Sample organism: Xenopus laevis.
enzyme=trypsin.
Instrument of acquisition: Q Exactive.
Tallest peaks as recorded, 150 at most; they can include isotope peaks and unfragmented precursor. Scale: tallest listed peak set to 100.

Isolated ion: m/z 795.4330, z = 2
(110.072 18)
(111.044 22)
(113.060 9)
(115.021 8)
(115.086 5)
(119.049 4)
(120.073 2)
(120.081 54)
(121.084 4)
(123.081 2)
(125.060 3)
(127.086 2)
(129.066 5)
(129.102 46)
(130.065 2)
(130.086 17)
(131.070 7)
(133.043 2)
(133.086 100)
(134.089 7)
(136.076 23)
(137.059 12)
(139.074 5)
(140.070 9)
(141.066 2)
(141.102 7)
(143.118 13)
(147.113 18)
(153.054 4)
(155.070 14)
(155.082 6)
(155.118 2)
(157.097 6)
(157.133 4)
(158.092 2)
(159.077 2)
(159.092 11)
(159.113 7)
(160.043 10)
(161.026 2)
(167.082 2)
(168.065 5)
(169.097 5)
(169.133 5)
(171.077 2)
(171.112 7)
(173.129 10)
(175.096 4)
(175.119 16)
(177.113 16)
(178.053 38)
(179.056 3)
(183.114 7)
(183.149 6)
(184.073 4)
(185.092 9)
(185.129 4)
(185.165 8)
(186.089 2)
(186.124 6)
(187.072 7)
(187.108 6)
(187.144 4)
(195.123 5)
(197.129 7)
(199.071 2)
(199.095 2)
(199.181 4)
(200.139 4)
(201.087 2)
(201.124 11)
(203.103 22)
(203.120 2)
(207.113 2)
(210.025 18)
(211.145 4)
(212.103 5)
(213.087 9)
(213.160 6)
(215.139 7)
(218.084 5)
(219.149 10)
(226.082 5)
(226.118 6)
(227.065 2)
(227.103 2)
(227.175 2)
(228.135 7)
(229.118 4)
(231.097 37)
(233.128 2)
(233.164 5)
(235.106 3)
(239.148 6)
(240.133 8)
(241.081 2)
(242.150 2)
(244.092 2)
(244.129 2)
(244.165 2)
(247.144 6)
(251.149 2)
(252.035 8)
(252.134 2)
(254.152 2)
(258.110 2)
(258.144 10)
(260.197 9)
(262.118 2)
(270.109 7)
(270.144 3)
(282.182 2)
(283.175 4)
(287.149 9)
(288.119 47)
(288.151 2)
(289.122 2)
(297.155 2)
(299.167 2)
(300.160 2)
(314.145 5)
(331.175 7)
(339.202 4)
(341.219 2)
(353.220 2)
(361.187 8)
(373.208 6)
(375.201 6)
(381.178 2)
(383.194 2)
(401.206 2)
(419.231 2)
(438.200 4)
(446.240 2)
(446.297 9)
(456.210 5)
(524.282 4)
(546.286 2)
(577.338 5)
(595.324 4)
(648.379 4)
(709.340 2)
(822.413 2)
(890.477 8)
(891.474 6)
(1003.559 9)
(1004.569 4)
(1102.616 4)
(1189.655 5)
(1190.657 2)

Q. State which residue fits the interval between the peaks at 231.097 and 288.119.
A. A difference of 57.022 is observed; it matches glycine (G), residue mass 57.021.

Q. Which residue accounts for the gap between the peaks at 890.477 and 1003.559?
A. It works out to 113.082, which fits leucine or isoleucine (L/I) (residue mass 113.084).

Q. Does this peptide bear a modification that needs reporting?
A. The answer is no.

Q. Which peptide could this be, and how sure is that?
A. TEGLSVLNQAMSVIK (high, 99%)

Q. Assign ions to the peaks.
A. 147.113: y_1; 260.197: y_2; 446.297: y_4; 577.338: y_5; 648.379: y_6; 890.477: y_8; 1003.559: y_9; 1102.616: y_10; 1189.655: y_11; 231.097: b_2; 288.119: b_3; 401.206: b_4; 129.102: y_1-H2O; 130.086: y_1-NH3; 213.087: b_2-H2O; 270.109: b_3-H2O; 383.194: b_4-H2O; 203.103: a_2; 373.208: a_4; 240.133: int GLS-H2O; 258.144: int GLS; 314.145: int NQA; 289.122: b_3 13C; 891.474: y_8 13C; 1004.569: y_9 13C; 1190.657: y_11 13C

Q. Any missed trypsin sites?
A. No site was missed.

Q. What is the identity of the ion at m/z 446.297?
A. The m/z 446.297 peak is y_4, meaning the last 4 residues (SVIK), charge 1+.